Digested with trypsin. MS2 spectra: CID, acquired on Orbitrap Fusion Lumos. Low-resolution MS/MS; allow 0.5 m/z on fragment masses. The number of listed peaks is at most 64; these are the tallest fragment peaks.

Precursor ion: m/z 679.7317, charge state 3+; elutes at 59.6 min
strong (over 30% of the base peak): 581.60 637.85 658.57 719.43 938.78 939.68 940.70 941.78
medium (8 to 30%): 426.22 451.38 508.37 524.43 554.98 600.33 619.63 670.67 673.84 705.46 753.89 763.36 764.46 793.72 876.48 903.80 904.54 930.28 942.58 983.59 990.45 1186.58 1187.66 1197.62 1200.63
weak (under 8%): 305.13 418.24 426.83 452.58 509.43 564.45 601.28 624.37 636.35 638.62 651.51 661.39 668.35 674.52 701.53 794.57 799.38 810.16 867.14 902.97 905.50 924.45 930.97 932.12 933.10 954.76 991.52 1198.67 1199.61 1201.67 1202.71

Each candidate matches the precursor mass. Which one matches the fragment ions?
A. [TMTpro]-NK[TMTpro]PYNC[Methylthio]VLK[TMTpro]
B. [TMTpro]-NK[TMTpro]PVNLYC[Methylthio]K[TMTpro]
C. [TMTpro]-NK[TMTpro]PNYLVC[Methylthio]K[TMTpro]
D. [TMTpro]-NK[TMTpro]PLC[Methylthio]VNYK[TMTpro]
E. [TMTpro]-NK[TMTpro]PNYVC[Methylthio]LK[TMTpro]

Option: B; peptide: [TMTpro]-NK[TMTpro]PVNLYC[Methylthio]K[TMTpro]. Matching the b and y ions to the spectrum gives 6 for A, 13 for B, 7 for C, 5 for D and 6 for E.

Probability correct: 99%
Peak assignments:
719.43: b7++
637.85: b6++
581.60: b5++
600.33: y2
763.36: y3
426.22: b2++
524.43: b4++
673.84: p-H2O+++
451.38: y1
990.45: y5
764.46: y3 13C
876.48: y4
1186.58: y7
601.28: y2 13C
810.16: y8++
991.52: y5 13C